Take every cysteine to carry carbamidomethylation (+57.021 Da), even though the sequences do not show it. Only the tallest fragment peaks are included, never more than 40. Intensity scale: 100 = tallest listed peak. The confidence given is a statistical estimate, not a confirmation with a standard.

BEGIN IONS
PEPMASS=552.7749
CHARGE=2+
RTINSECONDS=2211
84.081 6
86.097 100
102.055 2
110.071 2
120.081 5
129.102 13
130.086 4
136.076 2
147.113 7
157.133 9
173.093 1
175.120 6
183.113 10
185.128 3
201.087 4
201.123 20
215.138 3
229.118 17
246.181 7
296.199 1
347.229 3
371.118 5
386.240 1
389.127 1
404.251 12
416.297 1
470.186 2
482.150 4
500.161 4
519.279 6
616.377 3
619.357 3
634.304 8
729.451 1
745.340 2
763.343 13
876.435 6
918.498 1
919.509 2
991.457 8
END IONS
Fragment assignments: [(147.11, "y1"), (246.18, "y2"), (347.23, "y3"), (404.25, "y4"), (519.28, "y5"), (634.30, "y6"), (763.34, "y7"), (876.44, "y8"), (991.46, "y9"), (229.12, "b2"), (129.10, "y1-H2O"), (130.09, "y1-NH3"), (386.24, "y4-H2O"), (745.34, "y7-H2O"), (201.12, "a2"), (389.13, "internal-DDGT"), (84.08, "K-NH3 immonium"), (86.10, "L/I immonium"), (102.06, "E immonium")]
Leading candidate: IDIEDDGTVK [0.99]
Modifications: none | Monoisotopic mass: 1103.5346 Da | Explained intensity: 77%

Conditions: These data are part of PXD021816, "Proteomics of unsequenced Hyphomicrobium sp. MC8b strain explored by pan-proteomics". Sample organism: Hyphomicrobium sp. MC8b. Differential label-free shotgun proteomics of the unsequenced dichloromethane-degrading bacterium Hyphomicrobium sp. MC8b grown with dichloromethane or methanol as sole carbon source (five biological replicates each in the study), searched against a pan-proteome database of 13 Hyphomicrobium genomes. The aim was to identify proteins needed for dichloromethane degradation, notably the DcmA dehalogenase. Recorded for this sample: strain: MC8b; material: cells; medium: mineral minimal medium; time: exponential phase; genome: PRJEB40967. Proteolytic enzyme: trypsin. Acquisition was done on Q Exactive HF.